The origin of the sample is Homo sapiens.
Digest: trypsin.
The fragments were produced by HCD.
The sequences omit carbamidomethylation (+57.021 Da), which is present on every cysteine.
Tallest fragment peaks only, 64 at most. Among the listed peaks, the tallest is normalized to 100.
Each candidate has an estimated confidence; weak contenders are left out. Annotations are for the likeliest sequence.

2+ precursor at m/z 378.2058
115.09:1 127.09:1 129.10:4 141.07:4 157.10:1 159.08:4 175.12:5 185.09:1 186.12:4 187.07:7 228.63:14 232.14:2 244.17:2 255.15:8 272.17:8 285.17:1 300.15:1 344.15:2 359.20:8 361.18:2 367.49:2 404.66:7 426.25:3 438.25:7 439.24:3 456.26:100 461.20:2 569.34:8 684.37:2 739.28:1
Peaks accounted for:
- int(PS-28), 157.10
- a2, 159.08
- y1, 175.12
- int(PS), 185.09
- b2, 187.07
- y4^2+, 228.63
- y2-17, 255.15
- y2, 272.17
- y5^2+, 285.17
- b3, 300.15
- y3, 359.20
- y4-18, 438.25
- y4, 456.26
- y5, 569.34
- y6, 684.37
Ranking:
1. ADLPSPR - about even, 50%
2. ADIPSPR - about even, 50%
Mass alone cannot separate the I and L versions.